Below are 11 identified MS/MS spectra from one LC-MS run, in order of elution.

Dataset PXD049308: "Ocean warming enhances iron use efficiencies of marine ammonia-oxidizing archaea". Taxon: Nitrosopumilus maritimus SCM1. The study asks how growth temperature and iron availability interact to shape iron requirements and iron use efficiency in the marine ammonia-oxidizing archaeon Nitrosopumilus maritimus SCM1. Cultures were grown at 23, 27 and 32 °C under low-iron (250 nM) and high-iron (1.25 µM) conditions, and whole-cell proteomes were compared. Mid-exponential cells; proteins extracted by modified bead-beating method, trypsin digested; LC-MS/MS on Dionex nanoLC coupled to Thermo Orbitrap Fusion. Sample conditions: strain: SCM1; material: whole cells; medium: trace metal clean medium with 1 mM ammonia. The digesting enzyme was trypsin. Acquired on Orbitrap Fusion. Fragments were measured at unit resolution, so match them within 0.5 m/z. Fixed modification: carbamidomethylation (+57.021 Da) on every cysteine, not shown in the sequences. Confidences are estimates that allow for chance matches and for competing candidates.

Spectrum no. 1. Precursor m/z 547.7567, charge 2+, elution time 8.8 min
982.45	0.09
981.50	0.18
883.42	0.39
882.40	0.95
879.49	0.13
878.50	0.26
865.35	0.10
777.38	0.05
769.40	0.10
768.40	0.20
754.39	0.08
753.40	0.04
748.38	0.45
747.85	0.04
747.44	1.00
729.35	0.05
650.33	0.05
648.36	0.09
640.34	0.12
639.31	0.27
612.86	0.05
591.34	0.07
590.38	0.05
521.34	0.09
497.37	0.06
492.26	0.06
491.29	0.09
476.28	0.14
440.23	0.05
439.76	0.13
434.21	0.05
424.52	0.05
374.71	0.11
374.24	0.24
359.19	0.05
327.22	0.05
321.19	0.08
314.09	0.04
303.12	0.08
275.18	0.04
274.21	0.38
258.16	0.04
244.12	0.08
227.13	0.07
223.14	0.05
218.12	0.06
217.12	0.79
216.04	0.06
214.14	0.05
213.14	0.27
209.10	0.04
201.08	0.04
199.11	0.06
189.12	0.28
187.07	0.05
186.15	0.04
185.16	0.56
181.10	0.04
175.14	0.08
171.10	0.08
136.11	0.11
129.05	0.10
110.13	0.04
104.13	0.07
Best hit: SEMPESISSK - 0.99
PTMs: none; Formula: C44H75N11O19S; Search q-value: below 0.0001
Peaks accounted for: 104.13: imm. M, 129.05: y1-H2O+, 189.12: a2+, 199.11: b2-H2O+, 217.12: b2+, 303.12: y3-H2O+, 321.19: y3+, 374.24: y7++, 434.21: y4+, 439.76: y8++, 521.34: y5+, 650.33: y6+, 729.35: y7-H2O+, 747.44: y7+, 878.50: y8+, 879.49: y8+ iso1

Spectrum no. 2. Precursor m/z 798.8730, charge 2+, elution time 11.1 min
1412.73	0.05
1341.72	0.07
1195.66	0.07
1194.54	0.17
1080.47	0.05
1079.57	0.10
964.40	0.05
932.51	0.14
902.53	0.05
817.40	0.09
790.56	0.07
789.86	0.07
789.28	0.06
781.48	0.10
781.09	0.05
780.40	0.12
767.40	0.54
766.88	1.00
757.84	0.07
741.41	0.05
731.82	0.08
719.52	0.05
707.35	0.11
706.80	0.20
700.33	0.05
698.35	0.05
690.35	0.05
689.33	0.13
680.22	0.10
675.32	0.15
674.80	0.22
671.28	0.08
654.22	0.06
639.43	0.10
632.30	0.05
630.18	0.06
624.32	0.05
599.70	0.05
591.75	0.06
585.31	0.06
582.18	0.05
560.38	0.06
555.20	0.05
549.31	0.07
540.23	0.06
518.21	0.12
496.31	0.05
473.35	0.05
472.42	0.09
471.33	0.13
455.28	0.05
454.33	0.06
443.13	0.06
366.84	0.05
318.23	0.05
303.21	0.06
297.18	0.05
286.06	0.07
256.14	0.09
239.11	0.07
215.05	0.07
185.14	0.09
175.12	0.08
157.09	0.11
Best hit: ALAM[Oxidation]DFDKEEQQR - 0.99
PTMs: oxidation on M4; Formula: C66H105N19O25S; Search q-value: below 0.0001
Peaks accounted for: 157.09: a2+ or y1-H2O+, 175.12: y1+, 185.14: b2+, 239.11: b3-NH3+, 256.14: b3+, 286.06: y2-NH3+, 303.21: y2+, 518.21: b5+, 540.23: y8++, 560.38: y4+, 671.28: y5-H2O+ or y10++, 689.33: y5+, 690.35: y5+ iso1, 706.80: y11++, 780.40: b7+, 789.86: parent-H2O++, 817.40: y6+, 932.51: y7+, 1079.57: y8+, 1080.47: y8+ iso1, 1194.54: y9+, 1195.66: y9+ iso1, 1341.72: y10+, 1412.73: y11+

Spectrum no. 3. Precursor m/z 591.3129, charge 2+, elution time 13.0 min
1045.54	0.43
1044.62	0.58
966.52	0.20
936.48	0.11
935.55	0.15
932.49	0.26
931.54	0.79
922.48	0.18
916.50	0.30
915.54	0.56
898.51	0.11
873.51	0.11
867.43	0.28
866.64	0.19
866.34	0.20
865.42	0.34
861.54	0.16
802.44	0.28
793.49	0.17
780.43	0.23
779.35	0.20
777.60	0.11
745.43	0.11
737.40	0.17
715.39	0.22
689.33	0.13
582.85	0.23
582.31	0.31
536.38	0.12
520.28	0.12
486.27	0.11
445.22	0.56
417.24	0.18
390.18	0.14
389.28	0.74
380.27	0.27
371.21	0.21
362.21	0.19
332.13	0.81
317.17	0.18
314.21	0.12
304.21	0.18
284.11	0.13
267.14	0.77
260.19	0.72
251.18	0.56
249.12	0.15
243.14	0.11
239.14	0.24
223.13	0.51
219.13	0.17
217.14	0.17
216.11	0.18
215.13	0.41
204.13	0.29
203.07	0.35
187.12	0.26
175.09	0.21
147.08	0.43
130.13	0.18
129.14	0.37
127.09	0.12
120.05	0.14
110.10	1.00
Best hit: HEIIEDGALGK - 0.99
PTMs: none; Formula: C51H84N14O18; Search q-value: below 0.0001
Peaks accounted for: 129.14: y1-H2O+, 147.08: y1+, 187.12: y2-NH3+, 204.13: y2+, 223.13: y5++, 239.14: a2+, 249.12: b2-H2O+, 267.14: b2+, 317.17: y3+, 362.21: b3-H2O+, 371.21: y4-NH3+, 380.27: b3+, 445.22: y5+, 582.31: parent-H2O++, 689.33: y7+, 737.40: b6+, 802.44: y8+, 865.42: b8+, 866.34: b8+ iso1, 898.51: y9-NH3+, 915.54: y9+, 916.50: y9+ iso1, 1044.62: y10+, 1045.54: y10+ iso1

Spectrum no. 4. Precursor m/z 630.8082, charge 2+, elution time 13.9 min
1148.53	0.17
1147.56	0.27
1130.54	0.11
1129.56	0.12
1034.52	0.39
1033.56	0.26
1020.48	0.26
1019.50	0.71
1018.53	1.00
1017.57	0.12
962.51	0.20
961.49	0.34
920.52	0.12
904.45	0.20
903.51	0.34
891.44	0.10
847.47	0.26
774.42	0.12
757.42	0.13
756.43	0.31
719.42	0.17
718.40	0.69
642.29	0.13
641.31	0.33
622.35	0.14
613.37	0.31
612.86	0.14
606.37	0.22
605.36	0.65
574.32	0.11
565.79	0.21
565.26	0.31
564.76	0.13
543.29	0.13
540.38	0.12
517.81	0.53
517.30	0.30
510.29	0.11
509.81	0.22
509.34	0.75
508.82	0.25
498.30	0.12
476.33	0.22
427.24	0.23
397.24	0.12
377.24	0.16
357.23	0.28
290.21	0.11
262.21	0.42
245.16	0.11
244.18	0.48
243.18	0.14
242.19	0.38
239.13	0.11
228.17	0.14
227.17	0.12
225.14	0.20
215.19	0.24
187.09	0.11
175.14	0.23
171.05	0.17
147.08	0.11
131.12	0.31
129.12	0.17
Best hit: LGENEIEVDSR - 0.99
PTMs: none; Formula: C51H85N15O22; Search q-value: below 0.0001
Peaks accounted for: 171.05: b2+, 175.14: y1+, 244.18: y2-H2O+, 262.21: y2+, 377.24: y3+, 397.24: b4-NH3+, 476.33: y4+, 543.29: b5+, 574.32: y10++, 605.36: y5+, 606.37: y5+ iso1, 718.40: y6+, 719.42: y6+ iso1, 847.47: y7+, 961.49: y8+, 962.51: y8+ iso1, 1129.56: y10-H2O+, 1147.56: y10+, 1148.53: y10+ iso1

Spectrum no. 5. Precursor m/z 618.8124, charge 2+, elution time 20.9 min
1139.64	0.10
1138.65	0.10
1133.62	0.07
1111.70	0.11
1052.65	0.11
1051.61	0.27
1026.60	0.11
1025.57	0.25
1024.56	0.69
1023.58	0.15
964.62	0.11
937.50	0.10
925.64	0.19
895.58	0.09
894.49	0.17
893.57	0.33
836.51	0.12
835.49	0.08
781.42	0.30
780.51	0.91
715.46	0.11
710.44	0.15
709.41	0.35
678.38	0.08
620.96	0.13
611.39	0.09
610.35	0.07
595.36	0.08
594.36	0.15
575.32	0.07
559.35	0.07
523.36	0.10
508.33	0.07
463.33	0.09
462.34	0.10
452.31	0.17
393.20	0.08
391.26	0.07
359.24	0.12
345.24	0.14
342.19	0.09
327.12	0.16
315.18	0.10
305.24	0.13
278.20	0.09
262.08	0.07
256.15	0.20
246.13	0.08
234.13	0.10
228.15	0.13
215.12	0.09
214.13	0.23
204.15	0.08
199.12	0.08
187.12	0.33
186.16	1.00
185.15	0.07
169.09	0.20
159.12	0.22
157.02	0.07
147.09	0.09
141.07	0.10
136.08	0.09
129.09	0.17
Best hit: NVSTMEIDISK - 0.90
PTMs: none; Formula: C51H89N13O20S; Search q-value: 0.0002
Peaks accounted for: 129.09: y1-H2O+, 147.09: y1+, 186.16: a2+, 214.13: b2+, 234.13: y2+, 462.34: y4+, 575.32: y5+, 835.49: y7+, 1023.58: y9+

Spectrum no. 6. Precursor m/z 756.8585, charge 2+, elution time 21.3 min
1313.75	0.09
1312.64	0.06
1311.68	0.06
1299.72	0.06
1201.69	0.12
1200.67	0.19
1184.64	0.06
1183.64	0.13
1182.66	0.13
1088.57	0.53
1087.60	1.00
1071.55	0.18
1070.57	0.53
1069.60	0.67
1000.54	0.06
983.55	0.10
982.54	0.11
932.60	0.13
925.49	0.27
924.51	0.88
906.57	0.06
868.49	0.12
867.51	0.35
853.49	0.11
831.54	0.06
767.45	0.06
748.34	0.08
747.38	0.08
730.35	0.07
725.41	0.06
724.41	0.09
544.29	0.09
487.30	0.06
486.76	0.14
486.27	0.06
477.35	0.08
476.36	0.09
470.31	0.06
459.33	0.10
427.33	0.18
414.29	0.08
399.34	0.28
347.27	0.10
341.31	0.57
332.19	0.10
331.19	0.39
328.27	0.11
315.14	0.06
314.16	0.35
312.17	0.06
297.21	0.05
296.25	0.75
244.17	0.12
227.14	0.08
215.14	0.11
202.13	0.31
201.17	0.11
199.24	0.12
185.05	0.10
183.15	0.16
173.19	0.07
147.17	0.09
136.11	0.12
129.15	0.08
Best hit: SNEISEETFETVK - 0.99
PTMs: none; Formula: C64H101N15O27; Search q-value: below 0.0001
Peaks accounted for: 129.15: y1-H2O+, 147.17: y1+, 185.05: b2-NH3+, 202.13: b2+, 314.16: b3-NH3+, 331.19: b3+, 347.27: y3+, 427.33: b4-NH3+ or y7++, 459.33: y4-NH3+, 476.36: y4+, 724.41: y6+, 725.41: y6+ iso1, 853.49: y7+, 982.54: y8+, 1069.60: y9+, 1070.57: y9+ iso1, 1182.66: y10+, 1311.68: y11+, 1312.64: y11+ iso1

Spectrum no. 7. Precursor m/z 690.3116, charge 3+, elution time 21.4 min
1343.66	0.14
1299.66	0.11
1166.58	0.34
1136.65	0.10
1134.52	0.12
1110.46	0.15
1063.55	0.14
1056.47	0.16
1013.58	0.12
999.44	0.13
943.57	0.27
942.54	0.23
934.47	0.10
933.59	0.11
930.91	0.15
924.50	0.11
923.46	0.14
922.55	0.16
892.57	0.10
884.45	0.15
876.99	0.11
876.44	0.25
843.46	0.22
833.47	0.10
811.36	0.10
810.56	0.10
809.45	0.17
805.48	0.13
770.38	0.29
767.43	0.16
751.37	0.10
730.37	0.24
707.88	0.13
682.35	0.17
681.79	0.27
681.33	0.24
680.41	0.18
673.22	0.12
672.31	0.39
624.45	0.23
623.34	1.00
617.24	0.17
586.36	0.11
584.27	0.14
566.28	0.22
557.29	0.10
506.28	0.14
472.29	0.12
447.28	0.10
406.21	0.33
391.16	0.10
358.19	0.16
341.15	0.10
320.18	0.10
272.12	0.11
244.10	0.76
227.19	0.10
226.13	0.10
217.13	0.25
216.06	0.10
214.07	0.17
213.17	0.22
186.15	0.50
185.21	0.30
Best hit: YDNSHILVAGDNFGCGSSR - 0.99
PTMs: only the fixed ones; Formula: C86H129N27O31S; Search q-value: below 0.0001
Peaks accounted for: 244.10: y2-H2O+, 406.21: y4+, 566.28: y5+, 617.24: b5+, 623.34: y6+, 624.45: y6+ iso1, 730.37: b6+, 770.38: y7+, 843.46: b7+, 884.45: y8+, 942.54: b8+, 999.44: y9+, 1013.58: b9+, 1056.47: y10+, 1110.46: y11-NH3+, 1299.66: b12+

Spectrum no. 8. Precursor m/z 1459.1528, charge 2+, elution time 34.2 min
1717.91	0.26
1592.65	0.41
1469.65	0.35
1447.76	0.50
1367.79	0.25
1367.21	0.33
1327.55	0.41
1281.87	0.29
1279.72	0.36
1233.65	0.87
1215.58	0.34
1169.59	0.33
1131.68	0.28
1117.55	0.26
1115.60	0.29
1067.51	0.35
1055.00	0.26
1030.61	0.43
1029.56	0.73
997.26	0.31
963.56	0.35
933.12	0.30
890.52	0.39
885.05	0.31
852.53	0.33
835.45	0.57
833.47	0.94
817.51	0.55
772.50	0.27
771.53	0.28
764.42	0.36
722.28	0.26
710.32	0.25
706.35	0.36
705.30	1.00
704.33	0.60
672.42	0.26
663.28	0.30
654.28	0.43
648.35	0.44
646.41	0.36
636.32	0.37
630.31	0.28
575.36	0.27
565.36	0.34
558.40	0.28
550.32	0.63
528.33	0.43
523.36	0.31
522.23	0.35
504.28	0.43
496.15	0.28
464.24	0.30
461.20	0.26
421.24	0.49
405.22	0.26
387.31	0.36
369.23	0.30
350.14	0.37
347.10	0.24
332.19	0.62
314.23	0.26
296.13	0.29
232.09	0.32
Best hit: YSVAEITAPETYDEDGM[Oxidation]PVQGGLMDGR - 0.99
PTMs: oxidation on M17; Formula: C123H189N31O47S2; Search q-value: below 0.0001
Peaks accounted for: 232.09: y2+, 332.19: b3-H2O+, 347.10: y3+, 350.14: b3+, 421.24: b4+, 461.20: y4-NH3+, 550.32: b5+, 630.31: y6-H2O+, 648.35: y6+, 663.28: b6+, 705.30: y7+, 706.35: y7+ iso1, 764.42: b7+, 817.51: b8-H2O+, 833.47: y8+, 835.45: b8+, 1029.56: y10+, 1030.61: y10+ iso1, 1233.65: y12+, 1592.65: y15+

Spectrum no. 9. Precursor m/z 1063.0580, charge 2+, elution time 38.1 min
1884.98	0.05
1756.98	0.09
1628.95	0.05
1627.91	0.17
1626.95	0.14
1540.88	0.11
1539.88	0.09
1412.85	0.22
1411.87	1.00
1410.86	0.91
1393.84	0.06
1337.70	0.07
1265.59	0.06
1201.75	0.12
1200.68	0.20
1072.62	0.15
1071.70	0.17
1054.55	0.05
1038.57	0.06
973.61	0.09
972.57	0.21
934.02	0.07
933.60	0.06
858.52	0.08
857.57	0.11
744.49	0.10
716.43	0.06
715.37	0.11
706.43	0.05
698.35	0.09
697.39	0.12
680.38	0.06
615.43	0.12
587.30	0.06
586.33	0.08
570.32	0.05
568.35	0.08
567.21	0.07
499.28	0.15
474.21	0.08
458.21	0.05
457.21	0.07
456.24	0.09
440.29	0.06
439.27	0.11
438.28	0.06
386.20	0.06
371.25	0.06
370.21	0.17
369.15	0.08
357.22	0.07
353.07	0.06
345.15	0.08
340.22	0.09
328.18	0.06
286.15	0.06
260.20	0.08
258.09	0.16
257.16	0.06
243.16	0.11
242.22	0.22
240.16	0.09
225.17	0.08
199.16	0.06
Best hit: LQQESEPIEVDLENQIIK - 0.99
PTMs: none; Formula: C92H153N23O34; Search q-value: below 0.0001
Peaks accounted for: 225.17: b2-NH3+, 242.22: b2+, 260.20: y2+, 370.21: b3+, 499.28: b4+, 568.35: b5-H2O+, 586.33: b5+, 615.43: y5+, 697.39: b6-H2O+, 715.37: b6+, 716.43: b6+ iso1, 744.49: y6+, 857.57: y7+, 972.57: y8+, 973.61: y8+ iso1, 1071.70: y9+, 1072.62: y9+ iso1, 1200.68: y10+, 1201.75: y10+ iso1, 1393.84: y12-NH3+, 1410.86: y12+, 1411.87: y12+ iso1, 1539.88: y13+, 1626.95: y14+, 1627.91: y14+ iso1

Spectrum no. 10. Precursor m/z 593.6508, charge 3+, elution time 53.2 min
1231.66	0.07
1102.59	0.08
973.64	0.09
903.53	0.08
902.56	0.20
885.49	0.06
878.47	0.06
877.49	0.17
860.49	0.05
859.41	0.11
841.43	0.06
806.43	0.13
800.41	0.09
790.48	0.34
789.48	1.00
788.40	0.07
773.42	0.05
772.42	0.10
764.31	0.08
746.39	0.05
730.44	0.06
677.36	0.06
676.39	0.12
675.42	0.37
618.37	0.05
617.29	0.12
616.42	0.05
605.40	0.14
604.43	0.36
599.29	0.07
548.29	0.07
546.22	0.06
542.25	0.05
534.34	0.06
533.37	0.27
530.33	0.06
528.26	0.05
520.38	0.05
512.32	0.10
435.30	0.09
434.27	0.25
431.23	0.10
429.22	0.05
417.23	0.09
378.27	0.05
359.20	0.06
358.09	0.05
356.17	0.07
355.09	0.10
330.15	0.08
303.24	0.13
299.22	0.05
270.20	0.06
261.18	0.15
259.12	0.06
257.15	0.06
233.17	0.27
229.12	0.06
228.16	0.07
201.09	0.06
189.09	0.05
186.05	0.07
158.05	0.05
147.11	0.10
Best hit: IFSTVEEAINAAVMGVK - 0.99
PTMs: none; Formula: C79H131N19O25S; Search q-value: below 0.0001
Peaks accounted for: 147.11: y1+, 228.16: y2-H2O+, 233.17: a2+, 261.18: b2+, 303.24: y3+, 330.15: b3-H2O+, 417.23: y4-NH3+, 431.23: b4-H2O+, 434.27: y4+, 435.30: y4+ iso1, 520.38: a5+, 530.33: b5-H2O+, 533.37: y5+, 534.34: y5+ iso1, 548.29: b5+, 604.43: y6+, 605.40: y6+ iso1, 616.42: y12++, 675.42: y7+, 676.39: y7+ iso1, 772.42: y8-NH3+, 773.42: y8-NH3+ iso1, 788.40: b7-H2O+, 789.48: y8+, 790.48: y8+ iso1, 806.43: b7+, 859.41: b8-H2O+, 860.49: b8-H2O+ iso1, 877.49: b8+, 878.47: b8+ iso1, 885.49: y9-NH3+, 902.56: y9+, 903.53: y9+ iso1, 973.64: y10+, 1102.59: y11+, 1231.66: y12+

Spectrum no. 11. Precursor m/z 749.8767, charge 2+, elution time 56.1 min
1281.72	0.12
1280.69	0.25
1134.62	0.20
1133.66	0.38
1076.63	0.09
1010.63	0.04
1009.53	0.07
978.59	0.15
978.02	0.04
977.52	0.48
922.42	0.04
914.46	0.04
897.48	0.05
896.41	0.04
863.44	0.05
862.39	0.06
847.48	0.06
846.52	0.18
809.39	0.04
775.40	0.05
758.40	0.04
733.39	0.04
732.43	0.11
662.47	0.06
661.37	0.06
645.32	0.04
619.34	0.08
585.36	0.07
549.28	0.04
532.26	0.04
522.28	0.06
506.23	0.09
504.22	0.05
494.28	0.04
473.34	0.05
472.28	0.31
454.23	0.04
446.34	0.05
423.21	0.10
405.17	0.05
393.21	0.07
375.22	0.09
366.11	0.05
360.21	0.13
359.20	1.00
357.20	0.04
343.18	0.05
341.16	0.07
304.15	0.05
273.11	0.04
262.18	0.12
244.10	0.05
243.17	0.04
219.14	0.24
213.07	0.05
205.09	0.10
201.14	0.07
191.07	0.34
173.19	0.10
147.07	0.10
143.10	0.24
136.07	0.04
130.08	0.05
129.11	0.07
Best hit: SMFGVMNFLLPDK - 0.99
PTMs: none; Formula: C69H107N15O18S2; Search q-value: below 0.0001
Peaks accounted for: 129.11: y1-H2O+, 147.07: y1+, 191.07: a2+, 201.14: b2-H2O+, 219.14: b2+, 244.10: y2-H2O+, 262.18: y2+, 341.16: y3-H2O+, 359.20: y3+, 360.21: y3+ iso1, 366.11: b3+, 405.17: b4-H2O+, 423.21: b4+, 454.23: y4-H2O+, 472.28: y4+, 473.34: y4+ iso1, 494.28: a5+, 504.22: b5-H2O+, 522.28: b5+, 585.36: y5+, 732.43: y6+, 733.39: y6+ iso1, 846.52: y7+, 847.48: y7+ iso1, 896.41: b8-H2O+, 897.48: b8-NH3+, 914.46: b8+, 977.52: y8+, 1009.53: b9-H2O+, 1010.63: b9-H2O+ iso1, 1076.63: y9+, 1133.66: y10+, 1134.62: y10+ iso1, 1280.69: y11+, 1281.72: y11+ iso1